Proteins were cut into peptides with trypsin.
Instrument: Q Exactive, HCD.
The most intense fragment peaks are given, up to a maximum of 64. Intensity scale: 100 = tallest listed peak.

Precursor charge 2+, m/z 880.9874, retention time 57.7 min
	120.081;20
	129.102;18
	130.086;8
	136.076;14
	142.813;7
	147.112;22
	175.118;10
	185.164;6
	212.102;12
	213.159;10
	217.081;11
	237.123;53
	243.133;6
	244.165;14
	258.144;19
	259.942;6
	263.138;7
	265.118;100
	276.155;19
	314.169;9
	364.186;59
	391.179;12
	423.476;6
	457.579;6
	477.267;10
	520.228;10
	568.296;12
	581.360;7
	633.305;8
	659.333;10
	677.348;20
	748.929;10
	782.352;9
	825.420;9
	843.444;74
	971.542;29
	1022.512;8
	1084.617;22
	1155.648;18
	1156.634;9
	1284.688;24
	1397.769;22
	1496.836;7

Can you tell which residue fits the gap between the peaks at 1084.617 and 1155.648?
The peaks are 71.031 apart, matching alanine (A) with residue mass 71.037.

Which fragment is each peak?
129.102  y1-H2O
130.086  y1-NH3
136.076  imm Y
147.112  y1
185.164  int VL-CO
213.159  int VL
237.123  a2
243.133  int LE
258.144  y2-H2O
263.138  int YV
265.118  b2
276.155  y2
314.169  int LEA
364.186  b3
391.179  y3
477.267  b4
520.228  y4
568.296  int PLLED
633.305  y5
659.333  b6-H2O
677.348  b6
748.929  y13^2+
825.420  y7-H2O
843.444  y7
971.542  y8
1084.617  y9
1155.648  y10
1284.688  y11
1397.769  y12
1496.836  y13

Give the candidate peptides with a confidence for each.
#1 TYVLEALKPLLEDEK, probability 0.99

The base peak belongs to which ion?
m/z 265.118 is due to b2, that is, the first 2 residues (TY), charge 1+.

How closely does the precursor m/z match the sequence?
The m/z should be 880.9877 in theory, so the error is -0.3 ppm.

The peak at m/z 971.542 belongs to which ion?
The signal at m/z 971.542 corresponds to y8, namely the last 8 residues (KPLLEDEK), charge 1+.

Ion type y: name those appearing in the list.
y1, y2, y3, y4, y5, y7, y8, y9, y10, y11, y12 and y13.